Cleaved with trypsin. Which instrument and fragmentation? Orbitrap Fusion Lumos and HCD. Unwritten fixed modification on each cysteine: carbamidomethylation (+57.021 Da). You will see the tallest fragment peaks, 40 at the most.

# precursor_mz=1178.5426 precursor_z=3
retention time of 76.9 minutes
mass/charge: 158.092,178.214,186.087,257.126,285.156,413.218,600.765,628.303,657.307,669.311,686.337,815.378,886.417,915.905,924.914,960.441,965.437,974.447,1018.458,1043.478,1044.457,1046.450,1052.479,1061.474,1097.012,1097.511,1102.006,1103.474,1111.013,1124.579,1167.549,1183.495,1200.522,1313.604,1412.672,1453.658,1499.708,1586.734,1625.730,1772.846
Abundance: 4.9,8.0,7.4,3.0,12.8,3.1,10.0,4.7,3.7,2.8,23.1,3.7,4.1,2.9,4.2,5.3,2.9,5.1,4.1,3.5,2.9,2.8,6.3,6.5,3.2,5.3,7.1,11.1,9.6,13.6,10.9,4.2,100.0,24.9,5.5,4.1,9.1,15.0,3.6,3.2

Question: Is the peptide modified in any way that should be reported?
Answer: Modifications to report: none.

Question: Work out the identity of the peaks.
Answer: y5 686.337, y6 +E 815.378, y7 +A 886.417, y8 +C 1046.450, y9 +G 1103.474, y10 +P 1200.522, y10++ 600.765, y11 +L 1313.604, y11++ 657.307, y12 +V 1412.672, y13 +S 1499.708, y14 +S 1586.734, y16 +SV 1772.846, y25++ 1453.658, b2 +NA 186.087, b3 +V 285.156, b4 +Q 413.218, b6 +QS 628.303, b10 1124.579, b16++ 924.914, b17++ +V 974.447, b19++ +SS 1061.474, b20++ +V 1111.013, b21++ +L 1167.549, y5-NH3 669.311, y10-NH3 1183.495, b16-H2O++ 915.905, b17-H2O++ 965.437, b19-H2O++ 1052.479, b20-H2O++ 1102.006, a2 158.092, int. QQ 257.126

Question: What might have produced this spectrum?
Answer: NAVQQSPKRDPCGCYSVSSVLPGCAEPWNNR
Probability correct: 0.99

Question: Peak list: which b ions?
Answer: b2, b3, b4, b6, b10, b16, b17, b19, b20 and b21.

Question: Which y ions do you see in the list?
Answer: y5, y6, y7, y8, y9, y10, y11, y12, y13, y14, y16 and y25.